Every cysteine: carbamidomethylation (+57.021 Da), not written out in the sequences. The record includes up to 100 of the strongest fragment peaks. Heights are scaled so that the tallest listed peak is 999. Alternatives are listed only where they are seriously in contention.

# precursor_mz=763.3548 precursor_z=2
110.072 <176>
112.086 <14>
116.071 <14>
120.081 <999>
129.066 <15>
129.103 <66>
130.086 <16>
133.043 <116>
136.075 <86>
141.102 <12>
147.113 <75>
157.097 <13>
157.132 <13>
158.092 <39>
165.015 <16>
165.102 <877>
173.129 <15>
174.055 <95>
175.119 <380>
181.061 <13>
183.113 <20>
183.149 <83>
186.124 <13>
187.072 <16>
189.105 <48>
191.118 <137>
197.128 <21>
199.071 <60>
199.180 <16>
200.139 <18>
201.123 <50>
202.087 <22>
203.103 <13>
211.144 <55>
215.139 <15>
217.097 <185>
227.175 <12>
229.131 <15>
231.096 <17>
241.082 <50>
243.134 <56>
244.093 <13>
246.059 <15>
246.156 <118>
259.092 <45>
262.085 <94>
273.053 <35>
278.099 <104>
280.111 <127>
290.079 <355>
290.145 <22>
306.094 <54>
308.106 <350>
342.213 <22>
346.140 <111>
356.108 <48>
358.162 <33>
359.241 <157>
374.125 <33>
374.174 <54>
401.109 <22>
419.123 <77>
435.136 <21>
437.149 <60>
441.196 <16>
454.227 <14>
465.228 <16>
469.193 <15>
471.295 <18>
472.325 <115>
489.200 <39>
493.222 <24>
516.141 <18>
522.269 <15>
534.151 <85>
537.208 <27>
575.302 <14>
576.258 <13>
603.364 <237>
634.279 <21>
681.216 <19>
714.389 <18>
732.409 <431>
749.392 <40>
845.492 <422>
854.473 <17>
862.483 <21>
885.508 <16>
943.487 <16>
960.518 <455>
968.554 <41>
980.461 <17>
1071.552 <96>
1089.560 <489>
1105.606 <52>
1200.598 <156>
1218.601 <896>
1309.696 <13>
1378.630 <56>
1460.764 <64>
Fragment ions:
- 175.119: y1 +R
- 246.156: y2 +A
- 359.241: y3 +L
- 472.325: y4 +I
- 603.364: y5 +M
- 732.409: y6 +E
- 845.492: y7 +I
- 960.518: y8 +D
- 1089.560: y9 +E
- 1218.601: y10 +E
- 1378.630: y11 +C
- 308.106: b2 +FC
- 437.149: b3 +E
- 681.216: b5 +ED
- 158.092: y1-NH3
- 229.131: y2-NH3
- 342.213: y3-NH3
- 943.487: y8-NH3
- 1071.552: y9-H2O
- 1200.598: y10-H2O
- 280.111: a2
- 199.180: internal IL-CO
- 215.139: internal IE-CO
- 227.175: internal IL
- 231.096: internal EE-CO
- 241.082: internal EE-H2O
- 243.134: internal IE
- 259.092: internal EE
- 262.085: internal CE-CO
- 290.079: internal CE
- 358.162: internal EDI
- 374.174: internal IEM
- 401.109: internal CEE-H2O
- 419.123: internal CEE
- 489.200: internal DIEM
- 534.151: internal CEED
- 112.086: imm. R-NH3
- 120.081: imm. F
- 133.043: imm. C(cam)
Peptide call: FCEEDIEMILAR (99%)
Modifications: only the fixed ones; Calculated mass: 1524.6953 Da; Mass error: -0.1 ppm; Explained intensity: 68%; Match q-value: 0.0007; Order not shown by the fragments: none

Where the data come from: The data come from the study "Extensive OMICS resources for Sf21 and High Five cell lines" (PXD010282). The study covers Spodoptera frugiperda and Trichoplusia ni. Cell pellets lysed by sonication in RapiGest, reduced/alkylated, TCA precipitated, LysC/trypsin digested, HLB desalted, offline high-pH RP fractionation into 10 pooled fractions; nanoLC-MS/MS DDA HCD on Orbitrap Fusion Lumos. The sample: strain: Sf21; material: cells; extract: tryptic peptides, high pH reversed-phase prefractionated; method: MaxQuant Andromeda peak list, HCD FTMS. Enzyme used for proteolysis: trypsin. The peak lists were processed by MaxQuant, which moves fragments of known charge to their 1+ m/z.